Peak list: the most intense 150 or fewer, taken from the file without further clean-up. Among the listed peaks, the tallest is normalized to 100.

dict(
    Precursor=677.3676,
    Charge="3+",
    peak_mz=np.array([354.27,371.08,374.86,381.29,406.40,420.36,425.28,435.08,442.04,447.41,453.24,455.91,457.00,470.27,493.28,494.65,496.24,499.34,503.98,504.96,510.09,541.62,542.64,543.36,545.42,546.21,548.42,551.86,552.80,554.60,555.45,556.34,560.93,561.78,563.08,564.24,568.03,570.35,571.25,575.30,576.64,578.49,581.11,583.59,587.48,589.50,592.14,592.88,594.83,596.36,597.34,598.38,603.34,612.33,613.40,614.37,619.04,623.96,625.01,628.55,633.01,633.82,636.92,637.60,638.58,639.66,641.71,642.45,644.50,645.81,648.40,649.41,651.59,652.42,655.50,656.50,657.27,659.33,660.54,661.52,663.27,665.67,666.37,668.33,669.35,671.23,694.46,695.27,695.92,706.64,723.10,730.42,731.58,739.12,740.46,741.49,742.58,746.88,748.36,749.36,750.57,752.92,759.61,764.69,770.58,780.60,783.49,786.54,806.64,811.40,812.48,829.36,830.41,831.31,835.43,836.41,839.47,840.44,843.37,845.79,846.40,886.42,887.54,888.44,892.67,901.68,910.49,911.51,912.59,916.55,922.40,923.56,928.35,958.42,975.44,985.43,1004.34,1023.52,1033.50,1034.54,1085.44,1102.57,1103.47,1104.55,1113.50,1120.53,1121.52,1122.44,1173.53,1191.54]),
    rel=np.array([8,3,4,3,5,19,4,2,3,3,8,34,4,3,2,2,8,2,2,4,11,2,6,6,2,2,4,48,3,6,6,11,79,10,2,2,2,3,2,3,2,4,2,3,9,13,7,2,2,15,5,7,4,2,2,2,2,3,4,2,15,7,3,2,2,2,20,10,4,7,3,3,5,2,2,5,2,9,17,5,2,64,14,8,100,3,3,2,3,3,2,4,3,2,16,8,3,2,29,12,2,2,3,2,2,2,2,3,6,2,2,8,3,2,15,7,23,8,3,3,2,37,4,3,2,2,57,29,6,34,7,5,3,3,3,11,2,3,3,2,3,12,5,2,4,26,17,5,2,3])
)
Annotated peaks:
748.36 y6
835.43 y7
922.40 y8
1023.52 y9
1120.53 y10
560.93 y10²⁺
1191.54 y11
596.36 y11²⁺
570.35 b5
740.46 b7
839.47 b8
420.36 b8²⁺
910.49 b9
455.91 b9²⁺
641.71 b13²⁺
1102.57 y10-H2O
551.86 y10-H2O²⁺
587.48 y11-H2O²⁺
453.24 b4-H2O
589.50 b12-H2O²⁺
633.01 b13-H2O²⁺
741.49 b7+i
749.36 y6+i
836.41 y7+i
840.44 b8+i
911.51 b9+i
923.56 y8+i
1121.52 y10+i
Sequence: KVENVAVVAPTSSPDTFIR - almost certain, 99%
Molecular formula: C90H148N24O29
Share of listed intensity explained: 44%
Bond coverage: 8 of 18
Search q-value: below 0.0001
Precursor neutral mass: 2029.081 Da

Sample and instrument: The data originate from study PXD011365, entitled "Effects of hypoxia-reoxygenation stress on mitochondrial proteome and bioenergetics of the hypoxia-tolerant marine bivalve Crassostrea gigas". The biological material was derived from Magallana gigas. Protein digestion was performed with trypsin. Fragment masses are of low resolution, good to about 0.5 m/z.